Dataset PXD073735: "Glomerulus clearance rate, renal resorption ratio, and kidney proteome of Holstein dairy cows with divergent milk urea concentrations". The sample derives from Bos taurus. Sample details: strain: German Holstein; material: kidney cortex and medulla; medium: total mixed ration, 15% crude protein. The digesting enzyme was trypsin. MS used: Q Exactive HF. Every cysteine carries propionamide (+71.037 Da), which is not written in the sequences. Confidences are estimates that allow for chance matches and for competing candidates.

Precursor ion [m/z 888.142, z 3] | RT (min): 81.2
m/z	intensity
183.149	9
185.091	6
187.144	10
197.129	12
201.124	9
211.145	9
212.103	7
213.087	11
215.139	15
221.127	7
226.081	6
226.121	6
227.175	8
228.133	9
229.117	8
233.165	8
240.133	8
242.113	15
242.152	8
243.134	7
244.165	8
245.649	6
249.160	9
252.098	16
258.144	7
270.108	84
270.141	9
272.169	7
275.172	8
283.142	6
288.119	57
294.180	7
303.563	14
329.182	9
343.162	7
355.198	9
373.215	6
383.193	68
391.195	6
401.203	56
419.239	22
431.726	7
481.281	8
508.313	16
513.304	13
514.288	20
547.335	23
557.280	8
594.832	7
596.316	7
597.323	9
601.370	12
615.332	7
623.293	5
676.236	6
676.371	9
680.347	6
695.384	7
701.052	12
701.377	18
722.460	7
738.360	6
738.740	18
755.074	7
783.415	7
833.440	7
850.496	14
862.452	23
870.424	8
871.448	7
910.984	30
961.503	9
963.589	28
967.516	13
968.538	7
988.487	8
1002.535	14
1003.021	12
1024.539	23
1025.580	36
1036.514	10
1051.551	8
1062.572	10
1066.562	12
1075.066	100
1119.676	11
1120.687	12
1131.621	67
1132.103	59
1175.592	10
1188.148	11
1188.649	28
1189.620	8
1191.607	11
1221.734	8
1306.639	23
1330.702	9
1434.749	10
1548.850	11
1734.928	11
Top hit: [+27.9949]-GTTLITNLSSVLKDETVWEKPFR (confidence 90%)
Mods: formylation on the N-terminus; Elemental formula: C120H192N30O38; Bond coverage: 14 of 22; Measured neutral mass: 2661.404 Da
What each peak is: 187.144 is internal-TL-CO, 197.129 is internal-TL-H2O, 201.124 is internal-LS, 215.139 is internal-TL, 227.175 is internal-LI, 228.133 is internal-NL, 240.133 is internal-EK-H2O, 258.144 is internal-EK, 270.108 is b3-H2O, 288.119 is b3, 329.182 is internal-ITN, 355.198 is internal-EKP, 383.193 is b4-H2O, 401.203 is b4, 419.239 is y3, 431.726 is y6²⁺, 514.288 is b5, 547.335 is y4, 596.316 is y9²⁺, 597.323 is b6-H2O, 615.332 is b6, 676.371 is y5, 862.452 is y6, 910.984 is y15²⁺, 967.516 is y16²⁺, 1024.539 is y17²⁺, 1062.572 is y8, 1066.562 is y18-NH3²⁺, 1075.066 is y18²⁺, 1131.621 is y19²⁺, 1188.148 is y20²⁺, 1188.649 is y20²⁺ 13C, 1191.607 is y9, 1306.639 is y10, 1434.749 is y11